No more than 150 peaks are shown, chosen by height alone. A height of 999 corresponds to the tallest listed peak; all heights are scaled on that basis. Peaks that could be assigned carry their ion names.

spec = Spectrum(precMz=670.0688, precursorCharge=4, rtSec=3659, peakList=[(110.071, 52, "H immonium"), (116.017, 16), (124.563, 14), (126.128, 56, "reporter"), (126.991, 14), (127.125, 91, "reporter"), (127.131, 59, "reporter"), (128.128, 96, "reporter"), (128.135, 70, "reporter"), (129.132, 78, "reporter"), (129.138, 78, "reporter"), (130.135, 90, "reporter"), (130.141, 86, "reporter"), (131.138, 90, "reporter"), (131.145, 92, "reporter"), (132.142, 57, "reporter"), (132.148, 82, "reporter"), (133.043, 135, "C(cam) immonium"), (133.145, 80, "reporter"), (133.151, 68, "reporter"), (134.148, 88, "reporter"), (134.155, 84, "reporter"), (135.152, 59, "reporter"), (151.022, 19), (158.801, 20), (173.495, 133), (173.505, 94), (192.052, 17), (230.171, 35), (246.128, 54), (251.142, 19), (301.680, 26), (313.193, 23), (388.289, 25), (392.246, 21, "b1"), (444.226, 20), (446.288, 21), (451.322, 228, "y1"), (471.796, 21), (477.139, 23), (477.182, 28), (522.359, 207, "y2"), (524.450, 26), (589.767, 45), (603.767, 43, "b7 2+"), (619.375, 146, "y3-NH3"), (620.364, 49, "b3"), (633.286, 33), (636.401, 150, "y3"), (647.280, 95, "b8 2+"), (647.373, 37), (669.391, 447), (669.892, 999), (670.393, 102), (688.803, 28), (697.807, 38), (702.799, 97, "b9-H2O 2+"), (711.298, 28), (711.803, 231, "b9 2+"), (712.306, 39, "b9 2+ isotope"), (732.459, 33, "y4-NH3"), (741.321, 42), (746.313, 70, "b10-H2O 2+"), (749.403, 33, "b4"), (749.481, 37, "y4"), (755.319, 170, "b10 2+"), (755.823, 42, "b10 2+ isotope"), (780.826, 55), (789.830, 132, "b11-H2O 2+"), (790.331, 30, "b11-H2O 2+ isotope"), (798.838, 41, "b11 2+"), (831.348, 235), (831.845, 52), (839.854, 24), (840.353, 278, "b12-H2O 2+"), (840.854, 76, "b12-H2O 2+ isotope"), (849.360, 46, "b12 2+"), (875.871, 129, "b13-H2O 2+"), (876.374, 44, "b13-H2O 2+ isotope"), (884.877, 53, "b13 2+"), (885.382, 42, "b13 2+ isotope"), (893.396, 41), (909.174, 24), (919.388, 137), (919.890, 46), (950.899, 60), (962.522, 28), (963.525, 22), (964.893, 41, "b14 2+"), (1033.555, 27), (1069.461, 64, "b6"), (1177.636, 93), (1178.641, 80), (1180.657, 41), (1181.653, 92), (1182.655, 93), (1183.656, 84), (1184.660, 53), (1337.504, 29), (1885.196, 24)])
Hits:
* (tmtpro)-SLDEC(cam)C(cam)HSESSTAC(cam)LNAK(tmtpro): firm
PTMs: a TMTpro tag on the N-terminus, carbamidomethylation on C5, carbamidomethylation on C6, carbamidomethylation on C14 and a TMTpro tag on K18 | Elemental formula: C95[13C]14H179N27[15N]4O40S3 | Monoisotopic mass: 2676.2439 Da | Error: +0.8 ppm | Intensity explained: 53% | Taxon: Bos taurus | Neutral mass: 2676.246 Da | Order taken from the database: L2-D3

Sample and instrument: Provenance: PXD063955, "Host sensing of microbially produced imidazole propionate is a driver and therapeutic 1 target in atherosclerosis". The biological material was derived from Mus musculus. Cells lysed in 2% SDS/TCEP buffer with protease and phosphatase inhibitors, boiled, clarified; protein digested and analysed by LC-MS/MS on an Orbitrap Fusion, likely isobaric-labelled multiplexes with peptide fractions. For digestion, trypsin was used. Mass spectrometer: Orbitrap Fusion. Fragmentation method: HCD.